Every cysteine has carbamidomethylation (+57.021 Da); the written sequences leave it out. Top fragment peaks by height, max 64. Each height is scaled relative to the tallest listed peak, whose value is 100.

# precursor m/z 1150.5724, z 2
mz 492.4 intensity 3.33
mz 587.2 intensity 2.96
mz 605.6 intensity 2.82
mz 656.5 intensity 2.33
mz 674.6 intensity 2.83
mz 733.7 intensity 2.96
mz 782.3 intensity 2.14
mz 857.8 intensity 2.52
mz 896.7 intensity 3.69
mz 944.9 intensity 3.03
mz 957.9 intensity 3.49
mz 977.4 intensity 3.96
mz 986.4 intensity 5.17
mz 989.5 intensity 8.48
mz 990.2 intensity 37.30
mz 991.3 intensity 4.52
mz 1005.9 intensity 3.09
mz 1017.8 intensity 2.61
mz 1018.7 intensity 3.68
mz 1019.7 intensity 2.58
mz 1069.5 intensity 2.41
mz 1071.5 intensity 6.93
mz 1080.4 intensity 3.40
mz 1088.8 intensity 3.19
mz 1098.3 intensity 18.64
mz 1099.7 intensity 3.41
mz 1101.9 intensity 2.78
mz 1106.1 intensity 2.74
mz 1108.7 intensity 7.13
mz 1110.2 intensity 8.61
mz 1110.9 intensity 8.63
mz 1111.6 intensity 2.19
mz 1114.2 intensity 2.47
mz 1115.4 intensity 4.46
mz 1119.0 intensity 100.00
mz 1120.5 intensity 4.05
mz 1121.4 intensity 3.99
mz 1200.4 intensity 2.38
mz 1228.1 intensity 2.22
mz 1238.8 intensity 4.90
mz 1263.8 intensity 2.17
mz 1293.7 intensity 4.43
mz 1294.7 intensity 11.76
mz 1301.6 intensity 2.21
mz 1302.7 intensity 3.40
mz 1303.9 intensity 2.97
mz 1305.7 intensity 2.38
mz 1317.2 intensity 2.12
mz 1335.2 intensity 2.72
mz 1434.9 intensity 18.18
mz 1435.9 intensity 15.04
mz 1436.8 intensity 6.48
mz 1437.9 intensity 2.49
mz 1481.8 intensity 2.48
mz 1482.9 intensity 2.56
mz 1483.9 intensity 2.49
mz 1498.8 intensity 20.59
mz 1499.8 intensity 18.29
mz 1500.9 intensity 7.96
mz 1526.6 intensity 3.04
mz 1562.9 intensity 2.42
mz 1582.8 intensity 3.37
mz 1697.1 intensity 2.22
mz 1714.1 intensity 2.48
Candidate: VTEQESKPVQMM(ox)YQIGLFR
Confidence: 50%
Other candidates: VTEQESKPVQM(ox)MYQIGLFR [50%]
The doubt is over which residue is modified.
Peak labels (best match):
- y_4, 492.4
- y_7 +YQI, 896.7
- y_10 +QMM(ox), 1302.7
- y_12 +PV, 1498.8
- b_5, 587.2
- b_17++, 990.2
- y_12-NH3, 1481.8
- b_10-H2O, 1108.7
- y_10 13C, 1303.9
- y_12-NH3 13C, 1482.9
- y_12 13C, 1499.8

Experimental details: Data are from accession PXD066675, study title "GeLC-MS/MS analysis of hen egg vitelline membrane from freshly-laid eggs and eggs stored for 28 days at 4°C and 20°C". The sample is from Gallus gallus. The sample: strain: Lohmann Tradition laying hens; material: egg vitelline membrane; time: 28 days storage; treatment: storage at 4 °C. Digestion enzyme: trypsin. Measurements were performed with LTQ Orbitrap Velos as the instrument. The fragment scans are low resolution (about ±0.5 m/z).